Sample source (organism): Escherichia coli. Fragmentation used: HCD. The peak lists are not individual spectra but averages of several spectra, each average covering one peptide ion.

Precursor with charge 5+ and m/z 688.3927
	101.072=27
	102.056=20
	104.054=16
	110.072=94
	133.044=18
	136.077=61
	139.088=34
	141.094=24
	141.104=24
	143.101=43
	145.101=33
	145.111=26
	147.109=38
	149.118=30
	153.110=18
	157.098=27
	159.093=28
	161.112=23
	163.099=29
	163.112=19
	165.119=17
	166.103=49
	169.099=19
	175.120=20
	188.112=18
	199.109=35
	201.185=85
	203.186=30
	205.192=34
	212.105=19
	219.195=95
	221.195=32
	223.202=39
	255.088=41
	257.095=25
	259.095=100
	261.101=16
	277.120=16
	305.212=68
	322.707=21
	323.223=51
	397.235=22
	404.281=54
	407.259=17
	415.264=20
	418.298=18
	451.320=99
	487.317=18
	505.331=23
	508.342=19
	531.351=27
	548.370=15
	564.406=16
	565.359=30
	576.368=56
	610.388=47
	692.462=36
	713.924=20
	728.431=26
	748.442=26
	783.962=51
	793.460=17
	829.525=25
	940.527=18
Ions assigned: 451.320 is y1 +K(+304.21); 564.406 is y2 +L; 692.462 is y4 +GA; 829.525 is y5 +H; 415.264 is y5++; 713.924 is y11++; 404.281 is b1 +(+304.21)-V; 505.331 is b2 +T; 576.368 is b3 +A; 610.388 is b6++ +PNK(+304.21); 748.442 is b8++ +FE; 783.962 is b9++ +A; 487.317 is b2-H2O; 548.370 is a3; 101.072 is imm. Q; 102.056 is imm. E; 110.072 is imm. H; 133.044 is imm. C(cam); 305.212 is tag ion
Best candidate: (+304.21)-VTAPNK(+304.21)FEALATC(+57.02)DALVQAHGALK(+304.21) (probable, 90%)
Chemical formula: C132[13C]21H253N40[15N]3O43S | Calculated monoisotopic mass: 3436.9269 Da | Matched intensity: 34% | Protein match: Fumarate hydratase class II (fumC, P05042) | Protein positions: 259-282